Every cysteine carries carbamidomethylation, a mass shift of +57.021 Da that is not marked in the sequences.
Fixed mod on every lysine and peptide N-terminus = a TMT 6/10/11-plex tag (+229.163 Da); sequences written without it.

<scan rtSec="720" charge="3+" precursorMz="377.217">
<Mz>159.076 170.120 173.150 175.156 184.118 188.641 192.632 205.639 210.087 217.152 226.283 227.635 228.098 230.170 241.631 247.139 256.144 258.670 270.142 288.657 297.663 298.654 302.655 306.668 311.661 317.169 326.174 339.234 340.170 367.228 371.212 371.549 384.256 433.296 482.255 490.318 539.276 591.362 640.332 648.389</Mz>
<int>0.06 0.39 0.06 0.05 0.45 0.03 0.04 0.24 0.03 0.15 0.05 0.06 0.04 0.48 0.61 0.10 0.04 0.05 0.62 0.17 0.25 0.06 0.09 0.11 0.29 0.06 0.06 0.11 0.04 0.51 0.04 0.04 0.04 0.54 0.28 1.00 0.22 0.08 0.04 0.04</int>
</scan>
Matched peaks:
ion	m/z
y1++	188.64
y2+	433.30
y2++	217.15
y3+	490.32
b4-H2O++	311.66
b5-H2O++	340.17
prec-H2O+++	371.21
cleaved tag	230.17
prec-H2O+++ M+1	371.55
Suggested sequence: EHSGGGK
Reliability: 0.65
Not ruled out: HESGGGK, probability 0.10
Two adjacent residues could be the other way round.
Observed mass: 1128.629 Da

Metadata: The biological source of the sample is Homo sapiens. Experimental condition: strain: SaOS-2; material: osteosarcoma cells; tmt mix: MST4 overexpression and empty vector control, three replicates each. Digested with trypsin. Which instrument and fragmentation? Orbitrap Fusion and HCD.